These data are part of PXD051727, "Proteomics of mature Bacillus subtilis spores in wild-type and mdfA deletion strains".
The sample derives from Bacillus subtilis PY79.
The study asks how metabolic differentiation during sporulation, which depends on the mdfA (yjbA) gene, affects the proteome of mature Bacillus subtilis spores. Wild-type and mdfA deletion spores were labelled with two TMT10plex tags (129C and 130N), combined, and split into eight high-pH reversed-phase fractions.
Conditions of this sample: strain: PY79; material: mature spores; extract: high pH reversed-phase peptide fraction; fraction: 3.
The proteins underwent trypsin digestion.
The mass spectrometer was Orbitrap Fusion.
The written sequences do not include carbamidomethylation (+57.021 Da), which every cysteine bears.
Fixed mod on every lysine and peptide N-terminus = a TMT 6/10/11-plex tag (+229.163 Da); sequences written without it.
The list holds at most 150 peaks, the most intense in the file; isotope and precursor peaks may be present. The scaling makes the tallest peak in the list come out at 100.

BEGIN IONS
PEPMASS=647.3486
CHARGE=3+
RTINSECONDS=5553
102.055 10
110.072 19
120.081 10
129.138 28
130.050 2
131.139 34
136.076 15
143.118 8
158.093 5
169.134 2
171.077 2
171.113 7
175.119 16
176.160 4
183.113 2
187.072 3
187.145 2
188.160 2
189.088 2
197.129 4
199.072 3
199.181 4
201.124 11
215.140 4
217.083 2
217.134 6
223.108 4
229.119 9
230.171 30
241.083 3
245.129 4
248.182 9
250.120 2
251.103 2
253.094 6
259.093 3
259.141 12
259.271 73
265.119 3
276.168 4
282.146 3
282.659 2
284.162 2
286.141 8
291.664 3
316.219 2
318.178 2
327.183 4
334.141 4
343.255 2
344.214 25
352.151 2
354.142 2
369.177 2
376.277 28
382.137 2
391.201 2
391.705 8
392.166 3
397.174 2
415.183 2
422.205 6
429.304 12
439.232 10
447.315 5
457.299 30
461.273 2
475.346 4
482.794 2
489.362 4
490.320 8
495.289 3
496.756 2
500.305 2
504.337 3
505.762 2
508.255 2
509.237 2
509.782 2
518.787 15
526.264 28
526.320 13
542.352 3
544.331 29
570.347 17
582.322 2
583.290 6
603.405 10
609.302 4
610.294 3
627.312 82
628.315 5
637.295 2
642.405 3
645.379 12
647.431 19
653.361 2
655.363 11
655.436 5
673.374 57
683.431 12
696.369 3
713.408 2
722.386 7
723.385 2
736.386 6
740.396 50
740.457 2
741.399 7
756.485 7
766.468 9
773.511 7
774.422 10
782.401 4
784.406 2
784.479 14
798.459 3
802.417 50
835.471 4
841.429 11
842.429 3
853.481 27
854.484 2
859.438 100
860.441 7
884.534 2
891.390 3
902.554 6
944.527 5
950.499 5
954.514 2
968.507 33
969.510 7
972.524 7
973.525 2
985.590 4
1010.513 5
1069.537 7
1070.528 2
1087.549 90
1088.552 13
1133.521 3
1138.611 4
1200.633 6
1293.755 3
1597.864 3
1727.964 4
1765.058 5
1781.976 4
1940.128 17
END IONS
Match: NISEEGLDLLTSYTR
Confidence: 90%
Molecular formula: C81[13C]4H139N20[15N]O30
Mass error: +7.1 ppm
Backbone bonds with an ion: 14 of 14
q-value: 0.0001
Protein's organism: Bacillus subtilis
Observed mass: 1939.024 Da
Peak labels:
y1	175.119
y2	276.168
y3	439.232
y4	526.264
y5	627.312
y6	740.396
y7	853.481
y8	968.507
y10	1138.611
b1	344.214
b2	457.299
b3	544.331
b4	673.374
b5	802.417
b6	859.438
b7	972.524
b8	1087.549
b9	1200.633
y1-NH3	158.093
y2-NH3	259.141
y3-NH3	422.205
y4-H2O	508.255
y4-NH3	509.237
y5-H2O	609.302
y6-H2O	722.386
y7-H2O	835.471
y8-H2O	950.499
b3-H2O	526.320
b4-H2O	655.363
b5-H2O	784.406
b6-H2O	841.429
b7-H2O	954.514
b8-H2O	1069.537
a1	316.219
a2	429.304
a4	645.379
a5	774.422
a7	944.527
int GL-CO	143.118
int TS-H2O	171.077
int GL	171.113
int IS-H2O	183.113
int EG	187.072
int LT-CO	187.145
int TS	189.088
int LT-H2O	197.129
int SE-H2O	199.072
int IS	201.124
int LT	215.140
int SE	217.083
int SY-CO	223.108
int LD	229.119
int EE-H2O	241.083
int SY	251.103
int EE	259.093
int YT	265.119
int GLD	286.141
int TSY-H2O	334.141
int TSY	352.151
int EGLD	415.183
immonium E	102.055
immonium Y	136.076
cleaved tag	230.171
reporter ion	129.138
reporter ion	131.139
y5 iso1	628.315
y6-H2O iso1	723.385
y6 iso1	741.399
b6-H2O iso1	842.429
y7 iso1	854.484
b6 iso1	860.441
y8 iso1	969.510
b7 iso1	973.525
b8 iso1	1088.552